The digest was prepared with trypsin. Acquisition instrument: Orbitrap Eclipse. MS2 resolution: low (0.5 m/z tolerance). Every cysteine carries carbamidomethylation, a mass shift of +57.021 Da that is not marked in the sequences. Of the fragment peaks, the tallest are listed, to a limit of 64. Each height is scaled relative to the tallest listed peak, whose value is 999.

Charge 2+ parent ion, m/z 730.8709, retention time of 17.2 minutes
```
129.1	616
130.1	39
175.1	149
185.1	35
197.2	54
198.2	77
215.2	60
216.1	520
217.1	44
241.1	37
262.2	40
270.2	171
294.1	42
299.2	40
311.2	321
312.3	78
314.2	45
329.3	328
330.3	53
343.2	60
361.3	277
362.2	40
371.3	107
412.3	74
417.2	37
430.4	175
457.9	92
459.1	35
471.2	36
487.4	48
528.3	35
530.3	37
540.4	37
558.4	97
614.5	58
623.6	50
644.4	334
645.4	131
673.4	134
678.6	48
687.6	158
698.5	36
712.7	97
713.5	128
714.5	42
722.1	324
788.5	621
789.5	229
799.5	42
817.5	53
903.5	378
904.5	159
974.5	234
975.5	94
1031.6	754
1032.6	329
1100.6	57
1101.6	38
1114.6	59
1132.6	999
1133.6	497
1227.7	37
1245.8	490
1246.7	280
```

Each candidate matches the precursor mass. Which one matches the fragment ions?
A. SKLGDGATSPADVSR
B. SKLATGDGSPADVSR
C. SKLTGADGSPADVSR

Option C. b and y ions matched: 15 for A, 17 for B and 21 for C.

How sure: almost certain
Labelled peaks: 175.1 = y1; 262.2 = y2; 361.3 = y3; 644.4 = y6; 788.5 = y8; 903.5 = y9; 974.5 = y10; 1031.6 = y11; 1132.6 = y12; 1245.8 = y13; 623.6 = y13^2; 687.6 = y14^2; 216.1 = b2; 329.3 = b3; 430.4 = b4; 487.4 = b5; 558.4 = b6; 673.4 = b7; 817.5 = b9; 457.9 = b10^2; 1100.6 = b12; 343.2 = y3-H2O; 1114.6 = y12-H2O; 1227.7 = y13-H2O; 198.2 = b2-H2O; 311.2 = b3-H2O; 412.3 = b4-H2O; 540.4 = b6-H2O; 799.5 = b9-H2O; 713.5 = b8-NH3 or y7-H2O; 722.1 = precursor-H2O^2; 362.2 = y3 M+1; 645.4 = y6 M+1; 789.5 = y8 M+1; 904.5 = y9 M+1; 975.5 = y10 M+1; 1032.6 = y11 M+1; 1101.6 = b12 M+1; 1133.6 = y12 M+1; 1246.7 = y13 M+1